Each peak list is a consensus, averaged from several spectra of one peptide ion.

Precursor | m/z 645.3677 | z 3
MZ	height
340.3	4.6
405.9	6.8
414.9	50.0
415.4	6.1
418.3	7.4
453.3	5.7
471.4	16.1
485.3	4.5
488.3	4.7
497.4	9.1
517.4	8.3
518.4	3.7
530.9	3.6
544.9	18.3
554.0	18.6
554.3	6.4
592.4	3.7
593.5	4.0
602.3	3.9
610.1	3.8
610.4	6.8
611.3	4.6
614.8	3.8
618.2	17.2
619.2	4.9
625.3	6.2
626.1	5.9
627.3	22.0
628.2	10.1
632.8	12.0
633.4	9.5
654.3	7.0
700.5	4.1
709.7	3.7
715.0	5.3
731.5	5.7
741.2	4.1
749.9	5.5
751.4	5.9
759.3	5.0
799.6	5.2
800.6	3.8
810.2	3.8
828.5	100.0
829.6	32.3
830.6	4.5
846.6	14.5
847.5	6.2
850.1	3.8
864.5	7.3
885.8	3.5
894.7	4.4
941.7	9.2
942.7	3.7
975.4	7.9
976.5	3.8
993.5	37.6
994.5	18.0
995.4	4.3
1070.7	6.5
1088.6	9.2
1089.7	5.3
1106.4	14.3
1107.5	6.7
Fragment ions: {"418.3": "y(4)", "517.4": "y(5)", "731.5": "y(7)", "828.5": "y(8)", "414.9": "y(8)^2", "941.7": "y(9)", "471.4": "y(9)^2", "1070.7": "y(10)", "592.4": "y(11)^2", "846.6": "y(15)^2", "654.3": "b(5)", "751.4": "b(6)", "864.5": "b(7)", "993.5": "b(8)", "497.4": "b(8)^2", "554.0": "b(9)^2", "602.3": "b(10)^2", "1088.6": "b(9)-H2O", "544.9": "b(9)-H2O^2", "518.4": "y(5) iso1", "829.6": "y(8) iso1", "942.7": "y(9) iso1", "994.5": "b(8) iso1", "1089.7": "b(9)-H2O iso1"}
Best match: LETYFPLELPLTVTVAK, secure, 99%
Modifications: none
Chemical formula: C93H148N18O26
Explained intensity: 61%
Bonds covered: 9 of 16
Protein match: Putative glutathione S-transferase C1183.02 (SPCC1183.02, O74830)
Position in protein: 203-219
Species: Schizosaccharomyces pombe

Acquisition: The sample comes from Schizosaccharomyces pombe. The experiment used CID for fragmentation. Fragment masses are of low resolution, good to about 0.5 m/z.